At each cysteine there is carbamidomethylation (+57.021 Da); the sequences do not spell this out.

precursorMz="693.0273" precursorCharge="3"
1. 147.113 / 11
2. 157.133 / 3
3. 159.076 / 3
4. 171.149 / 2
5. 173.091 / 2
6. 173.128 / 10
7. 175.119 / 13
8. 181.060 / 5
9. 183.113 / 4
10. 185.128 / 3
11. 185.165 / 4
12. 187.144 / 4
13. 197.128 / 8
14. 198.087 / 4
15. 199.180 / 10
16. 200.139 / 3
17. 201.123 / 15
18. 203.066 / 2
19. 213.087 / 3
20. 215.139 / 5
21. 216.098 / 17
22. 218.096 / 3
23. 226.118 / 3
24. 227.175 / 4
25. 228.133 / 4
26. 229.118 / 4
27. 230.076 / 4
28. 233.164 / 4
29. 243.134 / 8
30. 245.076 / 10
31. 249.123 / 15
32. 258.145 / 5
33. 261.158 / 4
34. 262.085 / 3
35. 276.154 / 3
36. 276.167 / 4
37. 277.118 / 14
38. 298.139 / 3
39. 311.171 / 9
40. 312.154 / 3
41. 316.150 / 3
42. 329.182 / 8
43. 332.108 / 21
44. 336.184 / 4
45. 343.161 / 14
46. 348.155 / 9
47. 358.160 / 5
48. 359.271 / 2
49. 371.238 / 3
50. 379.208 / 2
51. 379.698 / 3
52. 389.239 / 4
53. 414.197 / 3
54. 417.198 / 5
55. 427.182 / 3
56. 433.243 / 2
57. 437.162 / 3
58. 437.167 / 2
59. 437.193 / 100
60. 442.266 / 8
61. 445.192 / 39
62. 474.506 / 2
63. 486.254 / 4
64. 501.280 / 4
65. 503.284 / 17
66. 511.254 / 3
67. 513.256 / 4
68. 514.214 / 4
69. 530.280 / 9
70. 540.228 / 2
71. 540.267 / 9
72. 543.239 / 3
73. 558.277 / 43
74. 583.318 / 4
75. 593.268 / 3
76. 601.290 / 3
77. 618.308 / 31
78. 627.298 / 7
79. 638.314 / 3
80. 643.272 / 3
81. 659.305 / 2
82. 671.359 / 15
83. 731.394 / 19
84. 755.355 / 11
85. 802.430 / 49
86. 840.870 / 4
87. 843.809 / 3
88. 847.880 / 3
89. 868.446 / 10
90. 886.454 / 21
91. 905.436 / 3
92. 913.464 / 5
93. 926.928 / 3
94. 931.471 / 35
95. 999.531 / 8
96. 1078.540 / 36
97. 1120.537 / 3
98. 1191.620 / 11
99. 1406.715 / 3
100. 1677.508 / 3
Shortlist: {"ISEDILSQIFQALDDLEK": "secure, 99%"}
Modified residues: none
Formula: C92H149N21O33
Precursor mass error: -1.2 ppm
Bond coverage: 10 of 17
From protein: Pyruvate, phosphate dikinase (ppdK, F4LSZ5)
Precursor neutral mass: 2076.060 Da
Peak annotations: 558.277 b5 | 445.192 b4 | 1078.540 y9 | 931.471 y8 | 332.108 int SED | 886.454 b8 | 671.359 b6 | 201.123 b2 | 147.113 y1 | 1191.620 y10 | 868.446 b8-H2O | 173.128 a2 | 530.280 a5 | 311.171 int LSQ-H2O | 540.267 b5-H2O | 329.182 int LSQ | 442.266 int ILSQ | 999.531 b9 | 258.145 y2-H2O | 417.198 a4 | 913.464 y8-H2O | 358.160 int EDI | 486.254 y4-H2O | 183.113 b2-H2O | 389.239 y3 | 276.154 y2 | 1406.715 y12 | 427.182 b4-H2O | 312.154 b3-H2O

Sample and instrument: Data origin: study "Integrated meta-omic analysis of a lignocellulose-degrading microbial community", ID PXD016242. Sample details: organism: SEM1b microbial consortium (Ruminiclostridium thermocellum, Coprothermobacter proteolyticus, Methanothermobacter thermautotrophicus and others); material: cells from culture; medium: spruce cellulose medium; time: 18 h. Proteolysis: trypsin. Spectra were acquired by HCD fragmentation; the instrument was Q Exactive.